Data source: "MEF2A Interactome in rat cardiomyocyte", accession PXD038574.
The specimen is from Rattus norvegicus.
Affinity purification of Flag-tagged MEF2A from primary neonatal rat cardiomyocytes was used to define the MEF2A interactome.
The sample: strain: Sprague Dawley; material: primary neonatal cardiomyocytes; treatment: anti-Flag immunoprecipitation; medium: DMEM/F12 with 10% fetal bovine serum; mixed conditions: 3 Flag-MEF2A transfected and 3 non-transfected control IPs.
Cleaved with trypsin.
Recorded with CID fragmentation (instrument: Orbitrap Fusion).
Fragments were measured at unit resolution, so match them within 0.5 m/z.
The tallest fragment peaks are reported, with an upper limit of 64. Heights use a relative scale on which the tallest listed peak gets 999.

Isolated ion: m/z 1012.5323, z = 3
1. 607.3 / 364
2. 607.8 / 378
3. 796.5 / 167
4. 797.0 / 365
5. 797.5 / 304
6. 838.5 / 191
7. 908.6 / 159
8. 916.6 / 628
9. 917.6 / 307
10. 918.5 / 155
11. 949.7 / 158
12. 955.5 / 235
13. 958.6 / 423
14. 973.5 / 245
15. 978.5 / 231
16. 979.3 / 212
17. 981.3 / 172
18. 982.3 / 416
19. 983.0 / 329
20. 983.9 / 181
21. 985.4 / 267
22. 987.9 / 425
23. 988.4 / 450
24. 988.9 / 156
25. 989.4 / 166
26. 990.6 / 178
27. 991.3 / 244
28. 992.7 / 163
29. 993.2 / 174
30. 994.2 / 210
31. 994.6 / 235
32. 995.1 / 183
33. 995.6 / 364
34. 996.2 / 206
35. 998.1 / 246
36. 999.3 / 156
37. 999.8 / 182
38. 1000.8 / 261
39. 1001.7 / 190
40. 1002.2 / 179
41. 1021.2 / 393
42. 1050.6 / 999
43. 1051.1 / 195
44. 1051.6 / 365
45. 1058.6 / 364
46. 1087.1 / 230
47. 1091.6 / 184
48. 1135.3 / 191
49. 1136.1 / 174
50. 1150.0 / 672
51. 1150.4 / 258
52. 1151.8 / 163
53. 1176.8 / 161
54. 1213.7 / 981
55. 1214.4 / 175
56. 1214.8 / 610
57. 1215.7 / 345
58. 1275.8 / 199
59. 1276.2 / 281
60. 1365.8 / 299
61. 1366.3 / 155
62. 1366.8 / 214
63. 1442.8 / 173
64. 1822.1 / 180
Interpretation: [+304.2054]-LLDFGSLSN[+0.9840]LQVTQPTVGM[+15.9949]NFK[+304.2054] isolated at M+1 (weak, 50%)
Measured neutral mass: 3034.575 Da (M+1 peak)
Fragment annotation: y8^2 = 607.3, b12^2 = 797.0, b13-H2O^2 = 838.5, y5 = 916.6, y5 13C = 917.6, y14^2 = 949.7, y15^2 = 993.2, b7 = 1050.6, b17-H2O^2 = 1051.1, y8 = 1213.7, b10 = 1365.8, y10 = 1442.8, b14 = 1822.1